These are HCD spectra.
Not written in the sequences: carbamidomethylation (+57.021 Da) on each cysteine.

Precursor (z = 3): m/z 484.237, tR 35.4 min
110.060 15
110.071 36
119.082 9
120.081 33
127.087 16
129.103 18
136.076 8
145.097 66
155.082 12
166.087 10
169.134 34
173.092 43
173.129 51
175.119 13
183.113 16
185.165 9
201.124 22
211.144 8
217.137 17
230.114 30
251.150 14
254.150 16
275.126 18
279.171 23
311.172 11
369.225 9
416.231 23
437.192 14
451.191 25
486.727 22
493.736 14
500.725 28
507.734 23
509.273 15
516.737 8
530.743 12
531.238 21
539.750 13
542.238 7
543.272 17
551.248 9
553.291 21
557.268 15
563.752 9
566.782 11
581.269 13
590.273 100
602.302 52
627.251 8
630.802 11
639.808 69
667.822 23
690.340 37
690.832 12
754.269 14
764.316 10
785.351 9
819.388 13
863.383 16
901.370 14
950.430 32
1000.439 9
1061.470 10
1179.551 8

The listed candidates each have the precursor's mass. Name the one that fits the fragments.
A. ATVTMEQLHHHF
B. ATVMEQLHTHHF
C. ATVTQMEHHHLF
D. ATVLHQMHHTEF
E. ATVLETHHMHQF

ATVTQMEHHHLF (C).

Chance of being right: 99%
Peak identities: 110.071 -> Imm-H | 120.081 -> Imm-F | 145.097 -> a(2) | 155.082 -> b(2)-H2O | 166.087 -> y(1) | 173.092 -> b(2) | 173.129 -> int TV-CO | 183.113 -> int TV-H2O | 201.124 -> int TV | 230.114 -> int TQ | 251.150 -> int HL | 254.150 -> b(3)-H2O | 275.126 -> int HH | 279.171 -> y(2) | 416.231 -> y(3) | 530.743 -> y(8)-H2O++ | 531.238 -> y(8)-NH3++ | 539.750 -> y(8)++ | 553.291 -> y(4) | 581.269 -> y(9)-H2O++ | 590.273 -> y(9)++ | 630.802 -> y(10)-H2O++ | 639.808 -> y(10)++ | 819.388 -> y(6) | 950.430 -> y(7) | 1061.470 -> y(8)-NH3